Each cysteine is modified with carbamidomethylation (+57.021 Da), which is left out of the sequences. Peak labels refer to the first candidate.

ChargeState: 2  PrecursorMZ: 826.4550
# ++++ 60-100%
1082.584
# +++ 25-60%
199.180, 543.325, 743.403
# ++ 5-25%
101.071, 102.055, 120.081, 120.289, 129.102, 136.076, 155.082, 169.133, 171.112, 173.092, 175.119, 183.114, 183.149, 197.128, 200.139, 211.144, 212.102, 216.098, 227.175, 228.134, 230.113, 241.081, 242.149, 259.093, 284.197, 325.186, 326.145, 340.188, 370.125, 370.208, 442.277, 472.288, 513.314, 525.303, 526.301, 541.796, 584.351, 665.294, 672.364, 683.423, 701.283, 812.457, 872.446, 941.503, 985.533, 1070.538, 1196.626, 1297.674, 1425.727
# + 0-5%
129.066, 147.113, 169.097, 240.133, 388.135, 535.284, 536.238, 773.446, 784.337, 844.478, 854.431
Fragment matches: 175.119 y1 +R, 543.325 y5, 672.364 y6 +E, 743.403 y7 +A, 872.446 y8 +E, 985.533 y9 +L, 1082.584 y10 +P, 541.796 y10^2, 1196.626 y11 +N, 1297.674 y12 +T, 1425.727 y14 +GA, 227.175 b2 +LI, 284.197 b3 +G, 526.301 y5-NH3, 854.431 y8-H2O, 199.180 a2, 101.071 int. GA-CO, 129.066 int. GA, 155.082 int. PG, 171.112 int. IG, 173.092 int. AT, 183.149 int. PL-CO, 211.144 int. PL, 212.102 int. NP, 216.098 int. TN, 230.113 int. GAT, 242.149 int. IGA, 325.186 int. NPL, 340.188 int. PLE, 102.055 E immonium
Likeliest peptide: LIGATNPLEAEPGTIR
Assignment confidence: 99%
PTMs: none | Formula: C72H122N20O24 | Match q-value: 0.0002 | Observed mass: 1650.895 Da

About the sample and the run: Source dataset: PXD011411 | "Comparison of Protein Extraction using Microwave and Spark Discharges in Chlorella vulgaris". The sample comes from Chlorella vulgaris. Sample conditions: material: whole cells; treatment: spark discharge; extract: pellet; time: directly processed. The protease here was trypsin. Peptides were fragmented with HCD and the spectra were recorded on Q Exactive.